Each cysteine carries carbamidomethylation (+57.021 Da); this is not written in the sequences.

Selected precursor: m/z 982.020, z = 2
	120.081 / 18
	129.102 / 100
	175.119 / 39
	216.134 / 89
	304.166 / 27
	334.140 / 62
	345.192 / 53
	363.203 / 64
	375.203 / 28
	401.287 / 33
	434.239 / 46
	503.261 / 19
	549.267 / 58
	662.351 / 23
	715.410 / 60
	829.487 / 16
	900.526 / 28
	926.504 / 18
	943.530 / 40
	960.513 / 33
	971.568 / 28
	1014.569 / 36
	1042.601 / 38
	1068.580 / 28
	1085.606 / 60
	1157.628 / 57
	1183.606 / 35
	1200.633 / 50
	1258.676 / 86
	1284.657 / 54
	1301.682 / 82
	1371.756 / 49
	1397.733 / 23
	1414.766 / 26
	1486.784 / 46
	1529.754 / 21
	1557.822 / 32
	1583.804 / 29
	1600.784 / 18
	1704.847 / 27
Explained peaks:
ion	m/z
y1+ +R	175.119
y3+ +LL	401.287
y6+ +NAE	715.410
y8+ +AR[Deamidated]	943.530
y9+ +A	1014.569
y10+ +A	1085.606
y11+ +D	1200.633
y12+ +T	1301.682
y13+ +L	1414.766
b2+ +SK	216.134
b3+ +F	363.203
b4+ +A	434.239
b5+ +D	549.267
b6+ +L	662.351
y8-NH3+	926.504
y10-NH3+	1068.580
y11-NH3+	1183.606
y12-NH3+	1284.657
y13-NH3+	1397.733
y15-NH3+	1583.804
b3-H2O+	345.192
internal FAD	334.140
Imm-F	120.081
Top hit: SKFADLTDAAAR[Deamidated]NAELLR, probability 0.98
Mods: citrullination on R12; Elemental formula: C84H139N25O29; Calculated mass: 1962.0171 Da; Share of listed intensity explained: 61%; Organism: Homo sapiens; Order taken from the database: S1-K2, A11-R12, N13-E15

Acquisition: The sample is from Homo sapiens. Sample conditions: clinical group: histologically normal; time: adult; material: spinal cord; extract: basic reversed-phase peptide fractionation; method: basic reversed-phase fractionation, LTQ Orbitrap Elite; fraction: 13. Protease used: trypsin. Peptides were fragmented with HCD.